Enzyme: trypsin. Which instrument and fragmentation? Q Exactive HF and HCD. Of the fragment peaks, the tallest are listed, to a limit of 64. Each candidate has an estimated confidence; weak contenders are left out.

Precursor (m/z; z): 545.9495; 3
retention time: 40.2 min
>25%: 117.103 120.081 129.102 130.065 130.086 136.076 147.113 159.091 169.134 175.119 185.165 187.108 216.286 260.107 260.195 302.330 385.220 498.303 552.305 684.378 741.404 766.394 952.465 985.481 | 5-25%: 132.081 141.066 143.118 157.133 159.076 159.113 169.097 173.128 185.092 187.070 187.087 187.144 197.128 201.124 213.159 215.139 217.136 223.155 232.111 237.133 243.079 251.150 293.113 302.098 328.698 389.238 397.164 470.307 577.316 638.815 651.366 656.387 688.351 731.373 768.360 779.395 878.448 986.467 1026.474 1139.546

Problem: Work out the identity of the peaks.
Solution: 159.091: imm(W), 129.102: y1-H2O, 136.076: imm(Y), 147.113: y1, 498.303: b4, 552.305: y4, 130.086: y1-NH3, 385.220: b3, 766.394: y6, 741.404: b6, 260.195: y2, 684.378: b5, 985.481: b8, 952.465: y8, 651.366: y5, 470.307: a4, 656.387: a5, 302.098: internal GED, 389.238: y3

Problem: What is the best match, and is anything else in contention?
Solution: IRDIWGEDVYEIK (confidence 99%)

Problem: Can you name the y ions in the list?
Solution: y1, y2, y3, y4, y5, y6 and y8.

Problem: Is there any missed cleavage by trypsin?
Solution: 1 found, after R2.